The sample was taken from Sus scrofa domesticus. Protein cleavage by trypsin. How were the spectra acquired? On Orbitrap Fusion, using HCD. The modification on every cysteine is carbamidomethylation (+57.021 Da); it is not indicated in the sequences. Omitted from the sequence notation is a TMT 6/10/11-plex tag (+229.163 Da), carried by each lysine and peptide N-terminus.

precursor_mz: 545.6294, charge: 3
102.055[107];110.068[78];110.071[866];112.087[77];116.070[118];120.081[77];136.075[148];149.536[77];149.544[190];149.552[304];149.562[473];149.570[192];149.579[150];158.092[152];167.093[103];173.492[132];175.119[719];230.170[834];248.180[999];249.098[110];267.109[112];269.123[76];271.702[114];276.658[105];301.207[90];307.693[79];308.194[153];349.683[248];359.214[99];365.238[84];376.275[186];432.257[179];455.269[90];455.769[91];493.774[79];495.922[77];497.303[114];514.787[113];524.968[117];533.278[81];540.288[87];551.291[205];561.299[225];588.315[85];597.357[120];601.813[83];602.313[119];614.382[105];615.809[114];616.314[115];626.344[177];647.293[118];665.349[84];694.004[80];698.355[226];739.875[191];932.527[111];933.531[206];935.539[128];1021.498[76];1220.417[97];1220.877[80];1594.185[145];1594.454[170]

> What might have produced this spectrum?
LRDWHHEVSAR 98%

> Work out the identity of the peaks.
  175.119 y(1)
  432.257 y(4)
  561.299 y(5)
  698.355 y(6)
  349.683 y(6)++
  1021.498 y(8)
  614.382 b(3)
  307.693 b(3)++
  602.313 b(7)++
  158.092 y(1)-NH3
  597.357 b(3)-NH3
  102.055 E immonium
  110.071 H immonium
  112.087 R-NH3 immonium
  230.170 cleaved tag

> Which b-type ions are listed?
b3 and b7.